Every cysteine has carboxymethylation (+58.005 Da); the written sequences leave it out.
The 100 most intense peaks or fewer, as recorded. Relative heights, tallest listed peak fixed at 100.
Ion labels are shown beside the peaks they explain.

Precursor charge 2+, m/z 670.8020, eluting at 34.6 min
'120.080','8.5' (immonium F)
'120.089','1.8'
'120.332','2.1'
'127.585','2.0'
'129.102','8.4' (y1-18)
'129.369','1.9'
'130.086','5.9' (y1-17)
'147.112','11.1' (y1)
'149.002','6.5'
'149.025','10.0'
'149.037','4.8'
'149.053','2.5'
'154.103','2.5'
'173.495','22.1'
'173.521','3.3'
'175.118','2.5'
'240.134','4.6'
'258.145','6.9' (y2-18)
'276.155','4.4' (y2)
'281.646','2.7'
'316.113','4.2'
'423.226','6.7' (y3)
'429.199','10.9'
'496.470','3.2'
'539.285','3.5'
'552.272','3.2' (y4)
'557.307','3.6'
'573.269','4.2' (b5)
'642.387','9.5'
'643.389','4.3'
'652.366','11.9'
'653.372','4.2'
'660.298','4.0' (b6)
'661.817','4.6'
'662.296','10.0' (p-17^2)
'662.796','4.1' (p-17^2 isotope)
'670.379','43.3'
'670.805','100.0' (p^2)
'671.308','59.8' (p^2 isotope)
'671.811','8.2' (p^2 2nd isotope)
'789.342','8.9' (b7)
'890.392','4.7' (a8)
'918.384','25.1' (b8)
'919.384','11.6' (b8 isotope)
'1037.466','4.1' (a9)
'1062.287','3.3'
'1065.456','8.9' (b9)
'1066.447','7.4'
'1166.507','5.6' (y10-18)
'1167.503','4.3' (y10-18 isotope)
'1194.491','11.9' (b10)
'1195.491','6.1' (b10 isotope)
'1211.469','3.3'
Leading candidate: RGETESEEFEK
Match confidence: very strong
Elemental formula: C55H85N15O24 | Source protein: Caldesmon (CALD1, Q05682) | Protein's organism: Homo sapiens

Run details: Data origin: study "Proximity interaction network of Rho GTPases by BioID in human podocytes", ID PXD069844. The origin of the sample is Homo sapiens. The sample: material: immortalized podocytes, streptavidin pulldown. The peptides come from proteins digested with trypsin. Note that the instrument was Orbitrap Fusion.